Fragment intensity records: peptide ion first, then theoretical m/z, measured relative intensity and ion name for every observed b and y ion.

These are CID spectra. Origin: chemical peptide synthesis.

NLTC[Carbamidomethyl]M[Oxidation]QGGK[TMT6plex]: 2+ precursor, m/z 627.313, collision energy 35
MZ: 228.134 | h: 60 | label: b(2)
MZ: 309.692 | h: 20 | label: y(4)^2
MZ: 329.182 | h: 50 | label: b(3)
MZ: 376.276 | h: 280 | label: y(1)
MZ: 383.210 | h: 70 | label: y(5)^2
MZ: 433.297 | h: 180 | label: y(2)
MZ: 463.225 | h: 340 | label: y(6)^2
MZ: 489.213 | h: 110 | label: b(4)
MZ: 490.319 | h: 450 | label: y(3)
MZ: 513.749 | h: 999 | label: y(7)^2
MZ: 570.291 | h: 170 | label: y(8)^2
MZ: 636.248 | h: 30 | label: b(5)
MZ: 764.307 | h: 130 | label: b(6)
MZ: 765.413 | h: 440 | label: y(5)
MZ: 821.328 | h: 30 | label: b(7)
MZ: 878.349 | h: 60 | label: b(8)
MZ: 925.443 | h: 529 | label: y(6)
MZ: 1026.491 | h: 110 | label: y(7)

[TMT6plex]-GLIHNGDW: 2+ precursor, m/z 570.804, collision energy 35
MZ: 205.097 | h: 10 | label: y(1)
MZ: 287.192 | h: 40 | label: b(1)
MZ: 320.124 | h: 20 | label: y(2)
MZ: 325.713 | h: 130 | label: b(4)^2
MZ: 377.146 | h: 10 | label: y(3)
MZ: 382.734 | h: 200 | label: b(5)^2
MZ: 400.276 | h: 60 | label: b(2)
MZ: 411.245 | h: 180 | label: b(6)^2
MZ: 468.759 | h: 999 | label: b(7)^2
MZ: 491.188 | h: 90 | label: y(4)
MZ: 513.360 | h: 230 | label: b(3)
MZ: 628.247 | h: 90 | label: y(5)
MZ: 650.419 | h: 220 | label: b(4)
MZ: 741.331 | h: 20 | label: y(6)
MZ: 764.462 | h: 20 | label: b(5)
MZ: 821.483 | h: 10 | label: b(6)
MZ: 936.510 | h: 20 | label: b(7)

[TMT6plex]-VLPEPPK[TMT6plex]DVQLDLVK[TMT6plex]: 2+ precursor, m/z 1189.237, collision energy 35
MZ: 376.276 | h: 100 | label: y(1)
MZ: 442.323 | h: 240 | label: b(2)
MZ: 475.344 | h: 50 | label: y(2)
MZ: 539.375 | h: 10 | label: b(3)
MZ: 588.428 | h: 300 | label: y(3)
MZ: 667.908 | h: 90 | label: b(8)^2
MZ: 668.418 | h: 410 | label: b(4)
MZ: 703.455 | h: 60 | label: y(4)
MZ: 758.479 | h: 20 | label: y(9)^2
MZ: 765.471 | h: 10 | label: b(5)
MZ: 781.471 | h: 20 | label: b(10)^2
MZ: 807.006 | h: 30 | label: y(10)^2
MZ: 816.539 | h: 40 | label: y(5)
MZ: 838.013 | h: 20 | label: b(11)^2
MZ: 855.532 | h: 999 | label: y(11)^2
MZ: 895.527 | h: 220 | label: b(12)^2
MZ: 920.053 | h: 20 | label: y(12)^2
MZ: 944.598 | h: 50 | label: y(6)
MZ: 952.069 | h: 120 | label: b(13)^2
MZ: 968.580 | h: 509 | label: y(13)^2
MZ: 1001.603 | h: 180 | label: b(14)^2
MZ: 1025.122 | h: 300 | label: y(14)^2
MZ: 1043.666 | h: 350 | label: y(7)
MZ: 1158.693 | h: 60 | label: y(8)
MZ: 1219.781 | h: 30 | label: b(7)
MZ: 1334.808 | h: 350 | label: b(8)
MZ: 1433.877 | h: 40 | label: b(9)
MZ: 1515.951 | h: 20 | label: y(9)
MZ: 1561.935 | h: 70 | label: b(10)
MZ: 1613.004 | h: 60 | label: y(10)
MZ: 1675.019 | h: 60 | label: b(11)
MZ: 1710.057 | h: 749 | label: y(11)
MZ: 1790.046 | h: 330 | label: b(12)
MZ: 1839.099 | h: 30 | label: y(12)
MZ: 1903.130 | h: 50 | label: b(13)
MZ: 1936.152 | h: 500 | label: y(13)

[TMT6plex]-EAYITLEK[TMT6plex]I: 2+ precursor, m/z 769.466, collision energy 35
MZ: 359.213 | h: 310 | label: b(1)
MZ: 430.250 | h: 300 | label: b(2)
MZ: 489.360 | h: 440 | label: y(2)
MZ: 590.363 | h: 20 | label: y(8)^2
MZ: 593.313 | h: 689 | label: b(3)
MZ: 618.402 | h: 330 | label: y(3)
MZ: 703.918 | h: 999 | label: b(8)^2
MZ: 706.397 | h: 659 | label: b(4)
MZ: 731.486 | h: 290 | label: y(4)
MZ: 807.445 | h: 240 | label: b(5)
MZ: 832.534 | h: 719 | label: y(5)
MZ: 920.529 | h: 170 | label: b(6)
MZ: 945.618 | h: 450 | label: y(6)
MZ: 1049.572 | h: 410 | label: b(7)
MZ: 1108.682 | h: 330 | label: y(7)
MZ: 1179.719 | h: 340 | label: y(8)

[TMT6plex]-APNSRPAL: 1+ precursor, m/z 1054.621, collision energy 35
MZ: 300.192 | h: 24 | label: y(3)
MZ: 301.207 | h: 61 | label: b(1)
MZ: 456.293 | h: 12 | label: y(4)
MZ: 512.303 | h: 110 | label: b(3)
MZ: 543.325 | h: 85 | label: y(5)
MZ: 599.335 | h: 158 | label: b(4)
MZ: 657.368 | h: 24 | label: y(6)
MZ: 754.421 | h: 231 | label: y(7)
MZ: 755.436 | h: 999 | label: b(5)
MZ: 852.489 | h: 12 | label: b(6)
MZ: 923.526 | h: 268 | label: b(7)

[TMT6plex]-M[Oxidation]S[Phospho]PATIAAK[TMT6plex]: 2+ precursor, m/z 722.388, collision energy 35
MZ: 376.276 | h: 160 | label: y(1)
MZ: 377.206 | h: 60 | label: b(1)
MZ: 402.263 | h: 20 | label: y(6)^2
MZ: 447.313 | h: 150 | label: y(2)
MZ: 518.350 | h: 110 | label: y(3)
MZ: 534.289 | h: 440 | label: y(8)^2
MZ: 544.204 | h: 150 | label: b(2)
MZ: 631.434 | h: 140 | label: y(4)
MZ: 641.257 | h: 909 | label: b(3)
MZ: 732.482 | h: 50 | label: y(5)
MZ: 803.519 | h: 20 | label: y(6)
MZ: 813.342 | h: 30 | label: b(5)
MZ: 900.572 | h: 999 | label: y(7)
MZ: 926.426 | h: 20 | label: b(6)
MZ: 997.463 | h: 40 | label: b(7)
MZ: 1067.570 | h: 40 | label: y(8)
MZ: 1068.500 | h: 40 | label: b(8)

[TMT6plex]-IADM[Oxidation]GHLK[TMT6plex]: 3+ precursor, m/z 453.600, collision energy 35
MZ: 313.713 | h: 344 | label: y(3)^2
MZ: 342.224 | h: 103 | label: y(4)^2
MZ: 376.276 | h: 861 | label: y(1)
MZ: 415.741 | h: 930 | label: y(5)^2
MZ: 435.721 | h: 655 | label: b(6)^2
MZ: 489.360 | h: 861 | label: y(2)
MZ: 492.263 | h: 138 | label: b(7)^2
MZ: 529.318 | h: 999 | label: b(3)
MZ: 676.354 | h: 69 | label: b(4)
MZ: 733.375 | h: 138 | label: b(5)

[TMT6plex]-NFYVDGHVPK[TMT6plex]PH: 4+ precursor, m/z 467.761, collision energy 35
MZ: 156.077 | h: 30 | label: y(1)
MZ: 253.130 | h: 60 | label: y(2)
MZ: 305.697 | h: 10 | label: y(3)^2
MZ: 315.194 | h: 40 | label: y(6)^3
MZ: 334.201 | h: 170 | label: y(7)^3
MZ: 344.213 | h: 50 | label: b(1)
MZ: 354.224 | h: 60 | label: y(4)^2
MZ: 372.543 | h: 120 | label: y(8)^3
MZ: 403.758 | h: 60 | label: y(5)^2
MZ: 405.566 | h: 190 | label: y(9)^3
MZ: 459.921 | h: 80 | label: y(10)^3
MZ: 472.287 | h: 10 | label: y(6)^2
MZ: 491.282 | h: 539 | label: b(2)
MZ: 500.798 | h: 240 | label: y(7)^2
MZ: 508.944 | h: 30 | label: y(11)^3
MZ: 531.764 | h: 80 | label: b(7)^2
MZ: 539.305 | h: 480 | label: b(10)^3
MZ: 558.312 | h: 999 | label: y(8)^2
MZ: 571.656 | h: 90 | label: b(11)^3
MZ: 581.298 | h: 90 | label: b(8)^2
MZ: 607.846 | h: 759 | label: y(9)^2
MZ: 654.345 | h: 350 | label: b(3)
MZ: 689.377 | h: 30 | label: y(10)^2
MZ: 707.440 | h: 230 | label: y(4)
MZ: 753.413 | h: 30 | label: b(4)
MZ: 806.509 | h: 20 | label: y(5)
MZ: 868.440 | h: 30 | label: b(5)

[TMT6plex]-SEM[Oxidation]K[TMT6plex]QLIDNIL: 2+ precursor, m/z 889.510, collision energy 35
MZ: 446.245 | h: 40 | label: b(2)
MZ: 539.802 | h: 40 | label: b(5)^2
MZ: 593.280 | h: 10 | label: b(3)
MZ: 596.344 | h: 130 | label: b(6)^2
MZ: 652.886 | h: 130 | label: b(7)^2
MZ: 710.400 | h: 999 | label: b(8)^2
MZ: 767.421 | h: 669 | label: b(9)^2
MZ: 823.963 | h: 999 | label: b(10)^2
MZ: 950.538 | h: 10 | label: b(4)
MZ: 1078.597 | h: 20 | label: b(5)
MZ: 1185.740 | h: 10 | label: y(8)
MZ: 1191.681 | h: 30 | label: b(6)
MZ: 1304.765 | h: 20 | label: b(7)
MZ: 1332.776 | h: 20 | label: y(9)